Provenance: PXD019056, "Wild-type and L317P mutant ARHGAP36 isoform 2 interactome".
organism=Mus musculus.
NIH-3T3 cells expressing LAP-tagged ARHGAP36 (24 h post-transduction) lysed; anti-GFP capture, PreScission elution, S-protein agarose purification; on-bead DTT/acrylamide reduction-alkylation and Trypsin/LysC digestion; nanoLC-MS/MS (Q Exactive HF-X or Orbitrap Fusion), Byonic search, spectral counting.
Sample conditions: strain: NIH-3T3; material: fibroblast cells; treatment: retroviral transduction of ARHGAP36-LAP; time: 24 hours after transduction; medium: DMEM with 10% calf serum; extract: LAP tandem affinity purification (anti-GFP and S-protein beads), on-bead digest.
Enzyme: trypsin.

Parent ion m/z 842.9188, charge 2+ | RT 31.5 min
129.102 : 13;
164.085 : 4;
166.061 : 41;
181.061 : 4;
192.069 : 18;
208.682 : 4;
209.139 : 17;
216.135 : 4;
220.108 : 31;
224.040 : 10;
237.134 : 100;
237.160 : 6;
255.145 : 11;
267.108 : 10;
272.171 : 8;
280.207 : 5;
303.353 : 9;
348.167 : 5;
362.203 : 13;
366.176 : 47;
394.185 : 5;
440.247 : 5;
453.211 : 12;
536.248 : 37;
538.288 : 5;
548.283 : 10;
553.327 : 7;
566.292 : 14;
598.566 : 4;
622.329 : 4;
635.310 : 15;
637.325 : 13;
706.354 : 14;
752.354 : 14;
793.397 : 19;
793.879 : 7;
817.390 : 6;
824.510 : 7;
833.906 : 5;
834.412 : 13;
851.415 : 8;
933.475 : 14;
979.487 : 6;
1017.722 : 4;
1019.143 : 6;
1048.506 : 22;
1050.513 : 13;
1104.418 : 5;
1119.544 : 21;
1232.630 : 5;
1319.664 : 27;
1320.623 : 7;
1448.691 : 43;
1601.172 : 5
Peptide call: VHESLADVQAVC[Propionamide]SQK (secure, 99%)
PTMs: propionamide on C12
Formula: C70H117N21O25S
Monoisotopic mass: 1683.8250 Da
Intensity explained: 70%
Backbone bonds with an ion: 12 of 14
Taxon: Bos taurus
Order not shown by the fragments: S13-K15
Matched peaks: {"y3+": 362.20, "y4+": 536.25, "y5+": 635.31, "y6+": 706.35, "y7+": 834.41, "y8+": 933.48, "y9+": 1048.51, "y10+": 1119.54, "y11+": 1232.63, "y12+": 1319.66, "y13+": 1448.69, "y14++": 793.40, "b2+": 237.13, "b3+": 366.18, "b4+": 453.21, "b5+": 566.29, "b6+": 637.33, "b7+": 752.35, "b8+": 851.42, "b9+": 979.49, "b10+": 1050.51, "y1-H2O+": 129.10, "y7-NH3+": 817.39, "b3-H2O+": 348.17, "b5-H2O+": 548.28, "a2+": 209.14, "precursor-H2O++": 833.91, "internal HE": 267.11}